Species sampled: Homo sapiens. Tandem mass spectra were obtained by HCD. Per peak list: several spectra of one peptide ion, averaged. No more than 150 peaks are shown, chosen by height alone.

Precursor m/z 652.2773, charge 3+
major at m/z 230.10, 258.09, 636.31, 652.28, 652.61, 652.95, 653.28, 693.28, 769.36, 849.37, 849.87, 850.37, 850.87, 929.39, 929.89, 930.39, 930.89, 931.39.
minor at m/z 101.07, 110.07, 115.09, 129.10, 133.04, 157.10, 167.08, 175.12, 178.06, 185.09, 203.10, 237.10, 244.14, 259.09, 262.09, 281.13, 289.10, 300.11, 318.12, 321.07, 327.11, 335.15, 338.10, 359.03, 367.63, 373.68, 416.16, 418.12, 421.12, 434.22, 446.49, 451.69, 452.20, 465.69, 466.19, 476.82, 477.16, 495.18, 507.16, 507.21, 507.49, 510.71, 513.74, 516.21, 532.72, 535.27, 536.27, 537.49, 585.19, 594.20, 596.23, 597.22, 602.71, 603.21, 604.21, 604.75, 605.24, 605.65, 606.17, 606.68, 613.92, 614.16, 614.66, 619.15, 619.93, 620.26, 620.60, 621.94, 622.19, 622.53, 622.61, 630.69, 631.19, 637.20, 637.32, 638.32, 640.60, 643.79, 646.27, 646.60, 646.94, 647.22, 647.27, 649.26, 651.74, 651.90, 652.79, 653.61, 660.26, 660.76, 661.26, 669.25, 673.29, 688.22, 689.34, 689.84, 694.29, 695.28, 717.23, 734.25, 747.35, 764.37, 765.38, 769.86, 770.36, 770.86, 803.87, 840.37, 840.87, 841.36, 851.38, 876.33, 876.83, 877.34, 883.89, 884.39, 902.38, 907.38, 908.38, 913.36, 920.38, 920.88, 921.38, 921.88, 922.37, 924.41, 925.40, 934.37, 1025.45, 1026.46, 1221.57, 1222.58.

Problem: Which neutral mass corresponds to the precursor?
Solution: M = (m/z − 1.00728) × 3 = 1953.810 Da.

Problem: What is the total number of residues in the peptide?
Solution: 15 residues.

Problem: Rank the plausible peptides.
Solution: {"PC(+57.02)C(+57.02)C(+57.02)RPVTC(+57.02)QTTVC(+57.02)R": "99%"}

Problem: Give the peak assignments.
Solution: {"929.39": "y14++", "929.89": "y14++ isotope", "652.61": "precursor+++ isotope", "849.37": "y13++", "652.28": "precursor+++", "849.87": "y13++ isotope", "930.39": "y14++ 2nd isotope", "652.95": "precursor+++ 2nd isotope", "850.37": "y13++ 2nd isotope", "653.28": "precursor+++ 3rd isotope", "930.89": "y14++ 3rd isotope", "230.10": "a2", "258.09": "b2", "636.31": "y5", "769.36": "y12++", "850.87": "y13++ 3rd isotope", "175.12": "y1", "133.04": "imm(C(cam))", "764.37": "y6", "535.27": "y4", "769.86": "y12++ isotope", "921.38": "y14-NH3++ isotope", "646.60": "precursor-NH3+++", "335.15": "y2", "924.41": "y7", "920.88": "y14-NH3++", "465.69": "b7++", "646.94": "precursor-NH3+++ isotope", "1025.45": "y8", "367.63": "b5++", "318.12": "y2-NH3", "840.87": "y13-NH3++", "637.32": "y5 isotope", "1221.57": "y10", "841.36": "y13-NH3++ isotope", "770.36": "y12++ 2nd isotope", "925.40": "y7 isotope", "516.21": "b8++", "596.23": "b9++", "434.22": "y3", "747.35": "y6-NH3", "619.93": "y14+++", "765.38": "y6 isotope", "647.27": "precursor-NH3+++ 2nd isotope", "689.34": "y11++", "921.88": "y14-NH3++ 2nd isotope", "660.26": "b10++", "1222.58": "y10 isotope", "734.25": "b5", "689.84": "y11++ isotope", "907.38": "y7-NH3", "536.27": "y4 isotope", "466.19": "b7++ isotope", "920.38": "y14-H2O++", "637.20": "int C(+57.02)C(+57.02)C(+57.02)R", "646.27": "precursor-H2O+++", "321.07": "int C(+57.02)C(+57.02)", "259.09": "b2 isotope", "418.12": "b3", "289.10": "int C(+57.02)Q", "101.07": "imm(Q)", "373.68": "y6-H2O++", "620.26": "y14+++ isotope", "1026.46": "y8 isotope", "262.09": "int TC(+57.02)", "908.38": "y7-NH3 isotope", "660.76": "b10++ isotope", "507.21": "b8-H2O++", "770.86": "y12++ 3rd isotope", "661.26": "b10++ 2nd isotope", "922.37": "y14-NH3++ 3rd isotope", "203.10": "int TT", "416.16": "b6++", "185.09": "int TT-H2O", "717.23": "b5-NH3", "840.37": "y13-H2O++", "913.36": "b7-NH3", "620.60": "y14+++ 2nd isotope", "638.32": "y5 2nd isotope"}